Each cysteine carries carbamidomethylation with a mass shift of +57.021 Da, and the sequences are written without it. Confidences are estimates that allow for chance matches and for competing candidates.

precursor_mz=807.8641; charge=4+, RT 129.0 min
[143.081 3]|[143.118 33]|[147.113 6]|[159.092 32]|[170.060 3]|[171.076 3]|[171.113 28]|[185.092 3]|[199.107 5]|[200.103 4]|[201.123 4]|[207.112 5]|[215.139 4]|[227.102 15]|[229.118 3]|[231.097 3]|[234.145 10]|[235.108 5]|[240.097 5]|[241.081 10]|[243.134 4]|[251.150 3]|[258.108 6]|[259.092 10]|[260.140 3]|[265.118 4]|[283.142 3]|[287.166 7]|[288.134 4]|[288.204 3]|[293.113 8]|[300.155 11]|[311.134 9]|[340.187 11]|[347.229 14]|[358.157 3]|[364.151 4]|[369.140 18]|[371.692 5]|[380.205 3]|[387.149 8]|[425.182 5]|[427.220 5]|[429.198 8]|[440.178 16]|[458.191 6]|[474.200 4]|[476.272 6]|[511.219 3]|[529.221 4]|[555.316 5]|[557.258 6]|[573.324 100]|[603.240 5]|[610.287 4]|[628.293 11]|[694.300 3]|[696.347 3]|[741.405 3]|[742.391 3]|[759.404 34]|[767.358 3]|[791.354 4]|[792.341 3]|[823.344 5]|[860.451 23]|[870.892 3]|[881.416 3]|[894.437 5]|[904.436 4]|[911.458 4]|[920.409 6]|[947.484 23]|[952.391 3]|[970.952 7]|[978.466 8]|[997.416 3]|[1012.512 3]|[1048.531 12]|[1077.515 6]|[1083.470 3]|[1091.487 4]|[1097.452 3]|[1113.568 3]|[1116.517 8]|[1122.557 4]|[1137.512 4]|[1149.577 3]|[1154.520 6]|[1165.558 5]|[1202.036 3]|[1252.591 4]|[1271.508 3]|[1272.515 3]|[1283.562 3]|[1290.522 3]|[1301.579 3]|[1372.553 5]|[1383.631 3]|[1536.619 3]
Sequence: AVEEQAYEFFDFHESSYTTSTWPELSK
Assignment confidence: 99%
Formula: C148H202N32O50 | Calculated mass: 3227.4248 Da | Precursor mass error: +0.8 ppm | Share of listed intensity explained: 73% | Cleavages seen: 16 of 26 | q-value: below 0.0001 | Neutral mass: 3227.427 Da
Peak labels:
147.113 → y1
234.145 → y2
347.229 → y3
476.272 → y4
573.324 → y5
287.166 → y5²⁺
759.404 → y6
380.205 → y6²⁺
860.451 → y7
947.484 → y8
1048.531 → y9
1149.577 → y10
171.113 → b2
300.155 → b3
429.198 → b4
557.258 → b5
628.293 → b6
791.354 → b7
555.316 → y5-H2O
371.692 → y6-NH3²⁺
610.287 → b6-H2O
143.118 → a2
199.107 → PE-CO internal
200.103 → QA internal
201.123 → LS internal
207.112 → AY-CO internal
215.139 → EL-CO internal
227.102 → PE internal
229.118 → VE internal
231.097 → EE-CO internal
235.108 → AY internal
240.097 → EQ-H2O internal
241.081 → EE-H2O internal
243.134 → EL internal
258.108 → EQ internal
259.092 → EE internal
260.140 → TW-CO internal
265.118 → YT internal
288.134 → TW internal
293.113 → YE internal
340.187 → PEL internal
364.151 → AYE internal
369.140 → EEQ-H2O internal
387.149 → EEQ internal
427.220 → PELS internal
440.178 → YEF internal
458.191 → EEQA internal
511.219 → AYEF internal
159.092 → immonium W

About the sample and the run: Conditions of this sample: organism: Bdellovibrio bacteriovorus; material: cells; extract: whole cell extract; method: Q Exactive, HCD, 120 min gradient. The protein sample was treated with trypsin for digestion. Precursor fragmentation: HCD.